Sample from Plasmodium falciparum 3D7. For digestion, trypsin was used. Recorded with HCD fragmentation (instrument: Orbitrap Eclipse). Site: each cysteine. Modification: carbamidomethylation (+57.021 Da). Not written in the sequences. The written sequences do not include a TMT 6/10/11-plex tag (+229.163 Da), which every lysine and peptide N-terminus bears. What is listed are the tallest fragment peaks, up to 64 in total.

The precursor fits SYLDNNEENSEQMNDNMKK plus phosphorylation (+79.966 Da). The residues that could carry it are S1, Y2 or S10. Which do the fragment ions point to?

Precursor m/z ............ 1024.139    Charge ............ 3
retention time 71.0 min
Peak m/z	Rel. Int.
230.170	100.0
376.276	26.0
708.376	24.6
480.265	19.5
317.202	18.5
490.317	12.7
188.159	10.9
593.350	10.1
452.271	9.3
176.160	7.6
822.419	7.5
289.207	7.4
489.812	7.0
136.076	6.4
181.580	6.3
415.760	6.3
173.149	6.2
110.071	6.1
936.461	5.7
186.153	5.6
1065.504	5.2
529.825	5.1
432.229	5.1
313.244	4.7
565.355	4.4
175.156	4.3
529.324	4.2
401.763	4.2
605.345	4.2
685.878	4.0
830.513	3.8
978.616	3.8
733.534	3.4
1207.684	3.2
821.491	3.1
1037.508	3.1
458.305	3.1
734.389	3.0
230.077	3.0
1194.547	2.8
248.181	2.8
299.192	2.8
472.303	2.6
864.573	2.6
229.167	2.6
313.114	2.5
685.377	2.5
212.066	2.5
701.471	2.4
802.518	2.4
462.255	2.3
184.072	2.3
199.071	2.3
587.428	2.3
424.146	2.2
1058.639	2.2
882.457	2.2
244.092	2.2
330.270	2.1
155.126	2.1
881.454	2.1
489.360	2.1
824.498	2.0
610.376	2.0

It sits on S10: SYLDNNEENS[+79.9663]EQMNDNMKK. The evidence from b(2) at 480.265, b(3) at 593.350 and b(4) at 708.376 fits S10 and not Y2. Looking at b(1) at 317.202, b(2) at 480.265 and b(4) at 708.376, the match is with S10, not with S1.

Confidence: high, 99%
Labelled peaks: 230.17 tag ion, 376.28 y(1), 708.38 b(4), 480.27 b(2), 317.20 b(1), 593.35 b(3), 452.27 a(2), 822.42 b(5), 289.21 a(1), 489.81 y(4)²⁺, 136.08 imm(Y), 936.46 b(6), 1065.50 b(7), 565.36 a(3), 978.62 y(4), 733.53 y(2), 1207.68 y(6), 1037.51 a(7), 1194.55 b(8), 864.57 y(3), 462.26 b(2)-H2O